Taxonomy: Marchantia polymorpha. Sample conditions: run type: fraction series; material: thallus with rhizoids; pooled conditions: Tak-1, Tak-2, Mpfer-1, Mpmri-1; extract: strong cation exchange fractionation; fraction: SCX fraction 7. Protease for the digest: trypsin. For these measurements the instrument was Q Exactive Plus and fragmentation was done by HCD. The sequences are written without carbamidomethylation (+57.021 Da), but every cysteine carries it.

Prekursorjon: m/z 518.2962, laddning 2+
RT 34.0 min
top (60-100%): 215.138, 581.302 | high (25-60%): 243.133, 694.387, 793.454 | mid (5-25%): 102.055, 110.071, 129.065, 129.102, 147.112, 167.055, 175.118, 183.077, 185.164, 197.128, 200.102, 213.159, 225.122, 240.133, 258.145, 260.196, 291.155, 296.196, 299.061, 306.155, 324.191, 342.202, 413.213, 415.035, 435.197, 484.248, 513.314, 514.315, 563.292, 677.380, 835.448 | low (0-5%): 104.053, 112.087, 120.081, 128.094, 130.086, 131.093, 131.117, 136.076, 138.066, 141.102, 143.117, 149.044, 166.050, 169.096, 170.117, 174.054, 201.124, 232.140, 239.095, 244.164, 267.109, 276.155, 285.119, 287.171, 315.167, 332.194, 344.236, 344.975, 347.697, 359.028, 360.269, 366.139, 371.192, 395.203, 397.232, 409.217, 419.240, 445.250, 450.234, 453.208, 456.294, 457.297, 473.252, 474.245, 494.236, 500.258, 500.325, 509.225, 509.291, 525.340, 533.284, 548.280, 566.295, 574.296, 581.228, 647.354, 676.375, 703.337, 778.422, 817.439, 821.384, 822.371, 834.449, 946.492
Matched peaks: 102.06 (a1), 110.07 (Imm-H), 129.10 (y1-H2O), 130.09 (y1-NH3), 141.10 (internal-PA-CO), 147.11 (y1), 169.10 (internal-PA), 185.16 (internal-IV-CO), 213.16 (internal-IV), 215.14 (a2), 225.12 (b2-H2O), 243.13 (b2), 258.15 (y2-H2O), 267.11 (internal-HE), 276.16 (y2), 291.16 (y5++), 306.16 (internal-PAH), 324.19 (b3-H2O), 342.20 (b3), 347.70 (y6++), 395.20 (y3-H2O), 397.23 (y7++), 413.21 (y3), 419.24 (internal-LPAH), 435.20 (internal-PAHE), 484.25 (y4), 509.29 (p-H2O++), 563.29 (y5-H2O), 581.30 (y5), 676.38 (y6-H2O), 694.39 (y6), 793.45 (y7)
Best match: EIVLPAHEK (prob. 99%)
Mods: none
Formula: C47H78N12O14
Error: +1.7 ppm
Share of listed intensity explained: 64%
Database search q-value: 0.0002
Protein match: Uncharacterized protein (AXG93_2381s1380, A0A176VQ56)
Protein positions: 2682-2690
Organism: Marchantia polymorpha
Order taken from the database: E1-I2